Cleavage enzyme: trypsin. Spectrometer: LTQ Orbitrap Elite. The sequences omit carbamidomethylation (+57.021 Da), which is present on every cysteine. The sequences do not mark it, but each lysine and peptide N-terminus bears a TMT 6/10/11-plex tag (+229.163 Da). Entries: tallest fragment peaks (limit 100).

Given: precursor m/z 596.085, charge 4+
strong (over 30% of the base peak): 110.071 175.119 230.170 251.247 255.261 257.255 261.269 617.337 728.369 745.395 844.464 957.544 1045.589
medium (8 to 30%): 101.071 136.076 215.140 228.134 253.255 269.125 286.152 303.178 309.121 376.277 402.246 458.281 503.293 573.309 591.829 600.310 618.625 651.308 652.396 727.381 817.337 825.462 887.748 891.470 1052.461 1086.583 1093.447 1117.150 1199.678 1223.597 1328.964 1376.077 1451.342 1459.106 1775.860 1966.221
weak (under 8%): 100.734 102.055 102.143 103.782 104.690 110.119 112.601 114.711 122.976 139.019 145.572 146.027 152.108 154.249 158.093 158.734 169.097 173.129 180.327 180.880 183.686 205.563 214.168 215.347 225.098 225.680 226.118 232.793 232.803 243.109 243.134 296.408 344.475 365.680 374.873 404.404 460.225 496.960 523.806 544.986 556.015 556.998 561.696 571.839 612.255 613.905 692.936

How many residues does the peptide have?
Number of residues: 16.

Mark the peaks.
745.40 is y6 | 110.07 is immonium H | 844.46 is y7 | 617.34 is y5 | 1045.59 is b5 | 175.12 is y1 | 230.17 is tag ion | 957.54 is y8 | 728.37 is y6-NH3 | 1086.58 is y9 | 591.83 is b6 2+ | 402.25 is y3 | 573.31 is b3 | 303.18 is y2 | 503.29 is y4 | 286.15 is y2-NH3 | 228.13 is internal VQ | 600.31 is y5-NH3 | 1199.68 is y10 | 101.07 is immonium Q | 727.38 is y6-H2O | 458.28 is b2 | 215.14 is internal LE-CO | 102.06 is immonium E | 243.13 is internal LE | 243.11 is internal QN | 158.09 is y1-NH3

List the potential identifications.
#1 DLDKDHLEIVQNTVQR, confident, 99%

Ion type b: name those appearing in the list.
b2, b3, b5 and b6.

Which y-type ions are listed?
y1, y2, y3, y4, y5, y6, y7, y8, y9 and y10.